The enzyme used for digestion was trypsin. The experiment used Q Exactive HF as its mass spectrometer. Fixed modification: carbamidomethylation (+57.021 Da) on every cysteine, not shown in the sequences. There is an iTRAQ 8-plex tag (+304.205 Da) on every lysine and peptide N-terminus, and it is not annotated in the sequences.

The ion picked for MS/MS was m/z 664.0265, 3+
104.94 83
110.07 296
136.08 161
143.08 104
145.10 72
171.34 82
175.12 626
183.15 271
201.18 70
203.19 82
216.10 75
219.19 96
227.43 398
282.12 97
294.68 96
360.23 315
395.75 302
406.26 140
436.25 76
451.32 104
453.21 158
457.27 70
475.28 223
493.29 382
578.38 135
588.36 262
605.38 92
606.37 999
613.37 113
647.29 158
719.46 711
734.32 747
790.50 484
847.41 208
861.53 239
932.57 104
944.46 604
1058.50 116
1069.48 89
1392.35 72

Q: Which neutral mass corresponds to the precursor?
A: The m/z less the proton mass (1.00728), all multiplied by 3, is 1989.058 Da.

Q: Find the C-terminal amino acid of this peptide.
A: R, that is, arginine.

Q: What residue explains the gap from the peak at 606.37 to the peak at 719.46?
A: For a gap of 113.09, the match is leucine or isoleucine (L/I), with residue mass 113.08.

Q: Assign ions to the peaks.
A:
mz,ion
175.12,y1+
453.21,y3+
647.29,y5+
734.32,y6+
847.41,y7+
944.46,y8+
1058.50,y9+
406.26,b1+
493.29,b2+
606.37,b3+
719.46,b4+
790.50,b5+
861.53,b6+
932.57,b7+
475.28,b2-H2O+
588.36,b3-H2O+
578.38,a3+
143.08,int. AA
282.12,int. SGH
110.07,immonium H
136.08,immonium Y

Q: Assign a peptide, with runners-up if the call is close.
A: TSILAAANPISGHYDR, probability 99%

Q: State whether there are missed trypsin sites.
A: Zero.

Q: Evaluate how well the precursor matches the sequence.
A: Calc. m/z 664.0268, error -0.5 ppm.

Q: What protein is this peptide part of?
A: DNA replication licensing factor MCM6 (A0A8C2NDS4), residues 497 to 512; it is shared, with other genes numbering 4.

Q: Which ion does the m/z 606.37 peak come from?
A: Peak m/z 606.37 -> b3+: the first 3 residues (TSI), charge 1+.